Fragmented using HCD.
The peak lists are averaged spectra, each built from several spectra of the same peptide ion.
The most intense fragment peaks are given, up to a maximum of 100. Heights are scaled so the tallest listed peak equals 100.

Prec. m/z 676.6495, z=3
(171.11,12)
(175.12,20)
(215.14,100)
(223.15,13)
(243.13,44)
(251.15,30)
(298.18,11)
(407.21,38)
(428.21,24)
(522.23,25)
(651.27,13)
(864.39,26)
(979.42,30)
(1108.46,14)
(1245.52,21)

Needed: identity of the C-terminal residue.
R (arginine).

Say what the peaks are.
175.12 -> y1; 407.21 -> y3; 522.23 -> y4; 651.27 -> y5; 864.39 -> y7; 979.42 -> y8; 1108.46 -> y9; 1245.52 -> y10; 243.13 -> b2; 215.14 -> a2; 223.15 -> IH-CO internal; 251.15 -> IH internal; 428.21 -> DNVV internal

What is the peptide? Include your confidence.
IEDNVVIHEN[+0.9840]NVEN[+0.9840]MTR
Confidence in the match: 0.95

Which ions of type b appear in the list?
b2.

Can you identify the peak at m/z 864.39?
The peak at m/z 864.39 is the ion y7, which here means the last 7 residues (NVENMTR), charge 1+.

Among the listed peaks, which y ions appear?
y1, y3, y4, y5, y7, y8, y9 and y10.

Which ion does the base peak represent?
The ion a2 gives the peak at m/z 215.14; it corresponds to the first 2 residues (IE), charge 1+, minus CO.